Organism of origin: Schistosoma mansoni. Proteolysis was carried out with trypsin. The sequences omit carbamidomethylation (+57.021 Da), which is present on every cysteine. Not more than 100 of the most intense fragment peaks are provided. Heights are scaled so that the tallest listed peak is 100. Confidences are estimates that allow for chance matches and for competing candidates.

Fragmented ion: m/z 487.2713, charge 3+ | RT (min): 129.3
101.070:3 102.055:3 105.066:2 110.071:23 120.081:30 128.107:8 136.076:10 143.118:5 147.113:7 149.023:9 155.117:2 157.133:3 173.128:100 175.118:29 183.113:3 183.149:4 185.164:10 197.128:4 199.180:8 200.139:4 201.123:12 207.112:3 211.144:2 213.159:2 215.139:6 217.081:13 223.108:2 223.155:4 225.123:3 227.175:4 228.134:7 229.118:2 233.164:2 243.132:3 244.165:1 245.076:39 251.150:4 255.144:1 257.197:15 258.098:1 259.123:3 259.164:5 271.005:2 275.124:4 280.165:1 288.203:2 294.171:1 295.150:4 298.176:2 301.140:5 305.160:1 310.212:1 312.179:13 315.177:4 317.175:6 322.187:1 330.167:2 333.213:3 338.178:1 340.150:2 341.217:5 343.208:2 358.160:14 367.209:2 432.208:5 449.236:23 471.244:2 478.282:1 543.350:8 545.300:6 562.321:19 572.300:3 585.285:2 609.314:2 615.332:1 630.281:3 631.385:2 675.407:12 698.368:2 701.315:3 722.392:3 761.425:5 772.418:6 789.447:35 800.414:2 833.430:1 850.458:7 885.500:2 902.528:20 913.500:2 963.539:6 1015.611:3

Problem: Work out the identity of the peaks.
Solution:
102.055 → imm(E)
110.071 → imm(H)
173.128 → a2
175.118 → y1
183.113 → b2-H2O
199.180 → int LL-CO
200.139 → int LN-CO
201.123 → b2
215.139 → int EL-CO
217.081 → int DE-CO
223.155 → int IH-CO
225.123 → y3 2+
227.175 → int LL
228.134 → int LN
229.118 → int ID
243.132 → int EL
245.076 → int DE
251.150 → int IH
275.124 → int HH
295.150 → y2-NH3
312.179 → y2
340.150 → int IDE-H2O
341.217 → int LLN
358.160 → int IDE
432.208 → y3-NH3
449.236 → y3
471.244 → int IDEL
545.300 → y4-NH3
562.321 → y4
675.407 → y5
772.418 → y6-NH3
789.447 → y6
885.500 → y7-NH3
902.528 → y7
1015.611 → y8

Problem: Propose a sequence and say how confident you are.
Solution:
1. SIDELLNLIHHR 99%

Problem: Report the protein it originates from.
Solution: F-box domain-containing protein (A0A5K4EXT5), residues 87 to 98; the same sequence is also encoded elsewhere (other genes: 1).